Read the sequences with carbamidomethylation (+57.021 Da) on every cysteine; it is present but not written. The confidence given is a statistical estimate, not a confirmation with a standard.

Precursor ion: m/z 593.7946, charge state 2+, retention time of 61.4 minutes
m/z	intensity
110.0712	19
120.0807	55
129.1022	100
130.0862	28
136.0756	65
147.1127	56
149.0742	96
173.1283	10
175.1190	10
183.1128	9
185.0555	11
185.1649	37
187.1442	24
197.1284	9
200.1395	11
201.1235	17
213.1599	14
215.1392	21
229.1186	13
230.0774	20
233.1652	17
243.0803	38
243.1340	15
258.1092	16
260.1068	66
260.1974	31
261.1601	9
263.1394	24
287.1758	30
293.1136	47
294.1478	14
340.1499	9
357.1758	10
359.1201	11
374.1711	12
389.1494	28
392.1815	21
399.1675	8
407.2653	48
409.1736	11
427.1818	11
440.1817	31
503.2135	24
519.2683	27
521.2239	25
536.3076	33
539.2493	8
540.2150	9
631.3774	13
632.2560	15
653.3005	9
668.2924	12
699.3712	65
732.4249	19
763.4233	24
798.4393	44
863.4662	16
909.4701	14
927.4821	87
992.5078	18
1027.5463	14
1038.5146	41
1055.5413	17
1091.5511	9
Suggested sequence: MQEVYEFLK (99%)
Modifications: none; Formula: C55H83N11O16S; Monoisotopic mass: 1185.5740 Da; Matched intensity: 65%; Bonds covered: 8 of 8; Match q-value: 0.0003; Measured neutral mass: 1185.575 Da; Residues the ladder does not order: none
Peak identities:
- imm(F), 120.0807
- y1-H2O, 129.1022
- y1-NH3, 130.0862
- imm(Y), 136.0756
- y1, 147.1127
- int. EV-CO, 201.1235
- int. EV, 229.1186
- int. FL-CO, 233.1652
- b2-NH3, 243.0803
- int. QE, 258.1092
- b2, 260.1068
- y2, 260.1974
- int. FL, 261.1601
- int. VY, 263.1394
- int. YE, 293.1136
- int. QEV, 357.1758
- int. EVY-H2O, 374.1711
- b3, 389.1494
- int. EVY, 392.1815
- y3, 407.2653
- int. YEF, 440.1817
- y8-H2O 2+, 519.2683
- int. EVYE, 521.2239
- y4, 536.3076
- int. VYEF, 539.2493
- y5, 699.3712
- y6, 798.4393
- y7-H2O, 909.4701
- y7, 927.4821
- y8-NH3, 1038.5146
- y8, 1055.5413
Likely also present: VLEGYKPDLIIMDM[Oxidation]K (3+, m/z 594.31): b2 213.1599, y2 294.1478, y3 409.1736, y4 540.2150, y5 653.3005, y9 1091.5511

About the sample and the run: Proteolysis: trypsin. Measured on Orbitrap Exploris 480 (HCD).